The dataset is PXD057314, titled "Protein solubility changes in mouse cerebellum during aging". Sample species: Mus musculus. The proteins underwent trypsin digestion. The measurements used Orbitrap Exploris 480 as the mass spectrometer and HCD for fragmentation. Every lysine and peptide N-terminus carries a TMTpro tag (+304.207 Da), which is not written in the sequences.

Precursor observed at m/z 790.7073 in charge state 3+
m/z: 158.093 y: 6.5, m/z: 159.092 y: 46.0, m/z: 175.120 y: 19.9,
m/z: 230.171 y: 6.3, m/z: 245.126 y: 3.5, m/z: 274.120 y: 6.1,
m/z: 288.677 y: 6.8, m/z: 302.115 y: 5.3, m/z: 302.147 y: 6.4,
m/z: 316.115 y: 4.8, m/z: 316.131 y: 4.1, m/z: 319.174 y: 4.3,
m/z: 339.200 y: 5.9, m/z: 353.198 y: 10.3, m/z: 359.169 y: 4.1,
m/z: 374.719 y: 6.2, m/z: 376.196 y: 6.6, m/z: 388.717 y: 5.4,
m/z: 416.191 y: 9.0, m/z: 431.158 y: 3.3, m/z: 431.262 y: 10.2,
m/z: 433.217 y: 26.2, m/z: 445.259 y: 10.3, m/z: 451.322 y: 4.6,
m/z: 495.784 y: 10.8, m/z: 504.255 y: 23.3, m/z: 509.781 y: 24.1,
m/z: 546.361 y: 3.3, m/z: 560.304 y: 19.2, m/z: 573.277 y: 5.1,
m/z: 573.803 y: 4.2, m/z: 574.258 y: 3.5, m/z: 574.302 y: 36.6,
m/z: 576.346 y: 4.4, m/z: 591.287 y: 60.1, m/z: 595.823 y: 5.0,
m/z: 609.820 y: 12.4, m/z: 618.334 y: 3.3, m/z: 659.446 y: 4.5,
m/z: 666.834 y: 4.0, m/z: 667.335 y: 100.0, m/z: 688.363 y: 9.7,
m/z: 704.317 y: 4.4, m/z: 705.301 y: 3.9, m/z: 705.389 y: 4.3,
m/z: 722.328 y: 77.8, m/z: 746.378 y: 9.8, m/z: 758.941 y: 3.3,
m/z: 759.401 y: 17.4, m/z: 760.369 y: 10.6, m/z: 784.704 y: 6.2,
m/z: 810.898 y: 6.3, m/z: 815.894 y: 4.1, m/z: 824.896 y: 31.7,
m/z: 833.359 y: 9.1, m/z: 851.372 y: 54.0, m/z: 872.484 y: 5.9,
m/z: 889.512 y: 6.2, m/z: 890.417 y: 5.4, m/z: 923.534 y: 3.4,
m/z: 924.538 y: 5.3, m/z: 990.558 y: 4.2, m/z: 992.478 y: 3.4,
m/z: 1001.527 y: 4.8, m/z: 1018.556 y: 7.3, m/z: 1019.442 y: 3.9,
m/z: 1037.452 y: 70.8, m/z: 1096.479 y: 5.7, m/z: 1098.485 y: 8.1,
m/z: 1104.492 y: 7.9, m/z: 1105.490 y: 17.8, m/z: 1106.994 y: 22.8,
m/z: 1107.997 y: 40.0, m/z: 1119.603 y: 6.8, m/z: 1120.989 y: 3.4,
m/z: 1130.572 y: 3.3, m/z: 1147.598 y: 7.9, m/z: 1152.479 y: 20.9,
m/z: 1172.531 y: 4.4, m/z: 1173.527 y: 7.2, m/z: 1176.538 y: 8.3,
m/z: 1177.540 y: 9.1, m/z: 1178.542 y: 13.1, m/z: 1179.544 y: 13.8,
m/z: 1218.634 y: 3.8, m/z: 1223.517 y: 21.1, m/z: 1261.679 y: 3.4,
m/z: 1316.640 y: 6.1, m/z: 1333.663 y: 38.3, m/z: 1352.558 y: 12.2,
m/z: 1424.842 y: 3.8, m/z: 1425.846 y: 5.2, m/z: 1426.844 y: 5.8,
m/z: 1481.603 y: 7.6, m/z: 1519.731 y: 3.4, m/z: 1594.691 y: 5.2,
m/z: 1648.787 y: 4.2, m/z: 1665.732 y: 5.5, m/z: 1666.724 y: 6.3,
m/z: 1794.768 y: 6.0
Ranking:
* RDEALEEADWEMSAGGGSR - 0.99
Modifications: only the fixed ones
Chemical formula: C91[13C]7H153N27[15N]2O37S
Intensity explained: 76%
Bonds covered: 16 of 18
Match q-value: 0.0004
Observed mass: 2369.100 Da
Residues the ladder does not order: R1-D2, G17-S18
Labelled peaks: b9++ = 667.34, y8 = 722.33, y10 = 1037.45, y7 = 591.29, y9 = 851.37, immonium W = 159.09, b9 = 1333.66, b7++ = 574.30, b11++ = 824.90, y5 = 433.22, b6++ = 509.78, y6 = 504.26, y12 = 1223.52, y11 = 1152.48, y1 = 175.12, b4-NH3 = 759.40, b8++ = 609.82, y13 = 1352.56, b10++ = 760.37, b5++ = 445.26, b3++ = 353.20, b3-NH3 = 688.36, y16++ = 833.36, y5-NH3 = 416.19, b7 = 1147.60, y14 = 1481.60, b6 = 1018.56, b2++ = 288.68, a7 = 1119.60, y4 = 376.20, y1-NH3 = 158.09, y3-NH3 = 302.15, y16 isotope = 1666.72, b5 = 889.51, p-H2O+++ = 784.70, int DW-CO = 274.12, b9-NH3 = 1316.64, y17 = 1794.77, b5-NH3 = 872.48, y16 = 1665.73, b12++ = 890.42, b4++ = 388.72, int DW = 302.12, y15 = 1594.69, y7-H2O = 573.28, b6-NH3 = 1001.53, int DEA = 316.12, y8-H2O = 704.32, b2 = 576.35, b3 = 705.39, y3 = 319.17, b11 = 1648.79, a6 = 990.56, y4-NH3 = 359.17, b11-H2O++ = 815.89, int WE = 316.13, y8-NH3 = 705.30, y10-H2O = 1019.44, b8 = 1218.63, y2-NH3 = 245.13, y7-NH3 = 574.26, b10 = 1519.73, b7-NH3 = 1130.57, int DWE = 431.16